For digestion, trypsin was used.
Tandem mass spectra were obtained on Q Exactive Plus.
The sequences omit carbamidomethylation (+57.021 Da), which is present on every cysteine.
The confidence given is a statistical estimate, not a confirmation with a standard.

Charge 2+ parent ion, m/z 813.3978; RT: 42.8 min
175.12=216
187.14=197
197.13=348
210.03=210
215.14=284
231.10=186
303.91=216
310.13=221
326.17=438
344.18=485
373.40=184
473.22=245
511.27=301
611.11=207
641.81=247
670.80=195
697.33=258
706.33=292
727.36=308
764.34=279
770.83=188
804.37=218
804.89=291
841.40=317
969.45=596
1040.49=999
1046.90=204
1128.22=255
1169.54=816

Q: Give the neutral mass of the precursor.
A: By the relation M = (m/z − 1.00728) × 2, M is 1624.781 Da.

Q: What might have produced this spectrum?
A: ITELEAQNSEHQAR
How sure: confident

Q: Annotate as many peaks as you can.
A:
175.12 y1
187.14 a2
197.13 b2-H2O
215.14 b2
231.10 TE internal
326.17 b3-H2O
344.18 b3
473.22 TELE internal
511.27 y4
641.81 y11^2+
697.33 y12-H2O^2+
706.33 y12^2+
727.36 y6
804.89 precursor-NH3^2+
841.40 y7
969.45 y8
1040.49 y9
1169.54 y10

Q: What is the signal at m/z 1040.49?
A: m/z 1040.49 is assigned as y9, that is, the last 9 residues (AQNSEHQAR), charge 1+.

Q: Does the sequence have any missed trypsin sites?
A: Count: 0.

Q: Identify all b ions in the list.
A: b2 and b3.